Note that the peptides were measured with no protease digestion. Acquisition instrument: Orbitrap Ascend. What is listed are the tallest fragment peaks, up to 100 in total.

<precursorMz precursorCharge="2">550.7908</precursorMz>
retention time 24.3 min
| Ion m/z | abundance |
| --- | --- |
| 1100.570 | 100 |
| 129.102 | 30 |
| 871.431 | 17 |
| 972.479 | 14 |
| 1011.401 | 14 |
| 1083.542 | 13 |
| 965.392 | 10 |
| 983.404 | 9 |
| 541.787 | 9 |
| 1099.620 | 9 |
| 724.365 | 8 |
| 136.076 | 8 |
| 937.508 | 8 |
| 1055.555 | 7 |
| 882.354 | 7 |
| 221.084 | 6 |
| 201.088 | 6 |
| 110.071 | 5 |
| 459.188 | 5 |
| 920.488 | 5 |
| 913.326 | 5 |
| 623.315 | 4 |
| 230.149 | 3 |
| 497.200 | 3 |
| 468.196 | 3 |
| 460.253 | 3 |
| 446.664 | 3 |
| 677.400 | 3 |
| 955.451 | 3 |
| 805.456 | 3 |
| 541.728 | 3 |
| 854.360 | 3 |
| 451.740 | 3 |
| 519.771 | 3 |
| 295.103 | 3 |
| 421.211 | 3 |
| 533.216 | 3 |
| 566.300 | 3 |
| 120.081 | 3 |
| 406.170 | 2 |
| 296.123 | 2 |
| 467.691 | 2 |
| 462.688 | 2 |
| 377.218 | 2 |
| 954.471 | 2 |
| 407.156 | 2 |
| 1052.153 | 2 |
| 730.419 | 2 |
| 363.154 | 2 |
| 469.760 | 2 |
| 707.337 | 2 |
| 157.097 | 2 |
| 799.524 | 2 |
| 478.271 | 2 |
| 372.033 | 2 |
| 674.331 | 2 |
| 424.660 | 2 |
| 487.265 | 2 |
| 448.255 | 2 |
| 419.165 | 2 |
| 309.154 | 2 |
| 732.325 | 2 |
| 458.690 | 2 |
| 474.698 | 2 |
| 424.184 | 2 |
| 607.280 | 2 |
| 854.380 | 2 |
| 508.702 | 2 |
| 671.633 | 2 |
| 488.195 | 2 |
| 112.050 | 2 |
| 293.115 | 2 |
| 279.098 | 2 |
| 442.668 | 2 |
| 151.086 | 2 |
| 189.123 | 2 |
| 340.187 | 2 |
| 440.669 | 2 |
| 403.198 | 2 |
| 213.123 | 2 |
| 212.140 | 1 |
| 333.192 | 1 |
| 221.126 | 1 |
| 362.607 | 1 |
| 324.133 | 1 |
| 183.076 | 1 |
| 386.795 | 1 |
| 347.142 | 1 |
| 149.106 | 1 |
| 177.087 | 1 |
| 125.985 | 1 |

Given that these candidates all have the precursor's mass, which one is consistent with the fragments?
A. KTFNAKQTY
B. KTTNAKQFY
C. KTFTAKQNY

(C)
Looking at matched b and y ions, we get 6 for A, 4 for B and 12 for C.

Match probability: 99%
Labelled peaks: {"Imm-F": 120.081, "Imm-Y": 136.076, "b2-H2O": 212.140, "b2-NH3": 213.123, "b2": 230.149, "y2-NH3": 279.098, "y2": 296.123, "b3": 377.218, "y3-H2O": 406.170, "y3-NH3": 407.156, "internal TFTA": 421.211, "y3": 424.184, "internal FTAK": 448.255, "b8-NH3++": 451.740, "b8++": 460.253, "b4": 478.271, "prec-H2O++": 541.787, "y5": 623.315, "b6": 677.400, "y6-NH3": 707.337, "y6": 724.365, "b7": 805.456, "y7": 871.431, "y8-H2O": 954.471, "y8-NH3": 955.451, "y8": 972.479, "prec": 1100.570}